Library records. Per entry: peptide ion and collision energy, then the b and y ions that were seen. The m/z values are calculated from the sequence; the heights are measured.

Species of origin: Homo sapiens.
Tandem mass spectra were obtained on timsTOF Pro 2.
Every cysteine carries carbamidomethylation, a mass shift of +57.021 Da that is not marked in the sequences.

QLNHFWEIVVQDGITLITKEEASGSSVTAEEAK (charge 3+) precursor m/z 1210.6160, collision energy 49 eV
347.193 <18> y3
476.235 <70> y4
493.252 <18> b4
547.272 <44> y5
640.320 <67> b5
826.399 <39> b6
921.452 <51> y9
1054.562 <77> b18(2+)
1065.506 <37> y11
1136.543 <18> y12
1232.127 <100> y24(2+)
1266.663 <40> b10
1281.661 <19> y25(2+)
1491.764 <35> b27(2+)
1509.749 <18> b12

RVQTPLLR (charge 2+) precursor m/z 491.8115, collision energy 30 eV
384.235 <46> b3
401.287 <44> y3
485.283 <35> b4
498.340 <39> y4
582.336 <29> b5
599.388 <20> y5
695.420 <100> b6
727.446 <25> y6
808.504 <13> b7
826.515 <74> y7

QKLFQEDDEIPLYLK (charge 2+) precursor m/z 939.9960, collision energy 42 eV
260.197 <36> y2
370.245 <58> b3
423.260 <42> y3
517.313 <30> b4
536.344 <33> y4
633.397 <100> y5
645.372 <18> b5
746.481 <62> y6
774.414 <36> b6
875.524 <30> y7
990.551 <65> y8
1133.511 <35> b9
1234.620 <15> y10
1246.595 <32> b10
1362.679 <15> y11
1456.732 <17> b12
1509.747 <55> y12
1619.795 <20> b13
1622.831 <17> y13

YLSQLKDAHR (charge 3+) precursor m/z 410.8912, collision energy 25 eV
277.155 <42> b2
312.178 <57> y2
313.672 <100> y5(2+)
383.215 <58> y3
434.243 <43> y7(2+)
460.248 <60> b8(2+)
477.759 <23> y8(2+)
498.242 <63> y4
534.301 <49> y9(2+)
626.337 <92> y5
739.421 <72> y6
867.480 <31> y7
919.488 <13> b8

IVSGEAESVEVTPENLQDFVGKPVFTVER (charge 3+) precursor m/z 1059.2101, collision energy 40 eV
300.192 <10> b3
486.256 <45> b5
516.795 <75> y9(2+)
557.293 <78> b6
686.336 <63> b7
773.368 <38> b8
847.467 <12> y7
872.436 <54> b9
988.018 <40> y17(2+)
1001.479 <44> b10
1032.584 <10> y9
1038.542 <51> y18(2+)
1088.076 <42> y19(2+)
1100.547 <21> b11
1152.597 <73> y20(2+)
1201.595 <11> b12
1202.131 <22> y21(2+)
1245.647 <25> y22(2+)
1310.169 <100> y23(2+)
1345.687 <44> y24(2+)
1410.208 <10> y25(2+)
1438.719 <12> y26(2+)
1482.235 <44> y27(2+)

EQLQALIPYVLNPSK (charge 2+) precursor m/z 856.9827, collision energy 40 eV
258.108 <33> b2
331.198 <17> y3
371.193 <17> b3
445.241 <17> y4
499.251 <27> b4
558.325 <17> y5
570.288 <39> b5
657.393 <10> y6
683.372 <22> b6
796.456 <18> b7
820.456 <9> y7
917.509 <100> y8
1030.593 <43> y9
1056.572 <5> b9
1143.677 <32> y10
1155.641 <9> b10
1214.714 <24> y11
1342.773 <29> y12
1455.857 <14> y13

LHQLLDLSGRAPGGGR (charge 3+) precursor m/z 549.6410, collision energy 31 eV
251.150 <24> b2
379.209 <29> b3
407.718 <33> y9(2+)
443.236 <37> y5
464.260 <50> y10(2+)
514.273 <5> y6
521.773 <49> y11(2+)
578.315 <23> y12(2+)
634.857 <100> y13(2+)
698.886 <56> y14(2+)
727.396 <18> y8
767.416 <11> y15(2+)
1042.539 <6> y11

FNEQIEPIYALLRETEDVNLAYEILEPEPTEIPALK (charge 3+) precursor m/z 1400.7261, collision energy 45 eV
428.287 <100> y4
541.371 <27> y5
868.514 <12> y8
1020.549 <32> y18(2+)
1094.609 <59> y10
1223.652 <12> y11
1230.126 <40> b21(2+)
1311.658 <100> b22(2+)
1336.736 <32> y12
1432.721 <41> b24(2+)
1489.263 <26> b25(2+)
1553.785 <62> b26(2+)
1587.853 <14> b13
1666.832 <14> b28(2+)

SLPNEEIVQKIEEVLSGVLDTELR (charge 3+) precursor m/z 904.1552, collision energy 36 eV
412.219 <37> b4
417.246 <35> y3
495.267 <48> y9(2+)
518.293 <50> y4
541.262 <28> b5
551.809 <31> y10(2+)
569.809 <43> b10(2+)
601.343 <9> y11(2+)
633.320 <72> y5
690.872 <36> b12(2+)
746.404 <39> y6
755.393 <45> b13(2+)
783.388 <41> b7
786.928 <24> y14(2+)
804.928 <71> b14(2+)
845.473 <18> y7
861.470 <65> b15(2+)
902.494 <100> y8
904.986 <9> b16(2+)
933.496 <9> b17(2+)
964.539 <29> y17(2+)
983.031 <26> b18(2+)
989.526 <41> y9
1010.515 <9> b9
1039.573 <45> b19(2+)
1097.086 <30> b20(2+)
1102.610 <24> y10
1201.679 <30> y11
1255.671 <37> y22(2+)
1330.721 <8> y12
1380.737 <9> b12
1459.764 <8> y13
1509.780 <9> b13
1608.848 <8> b14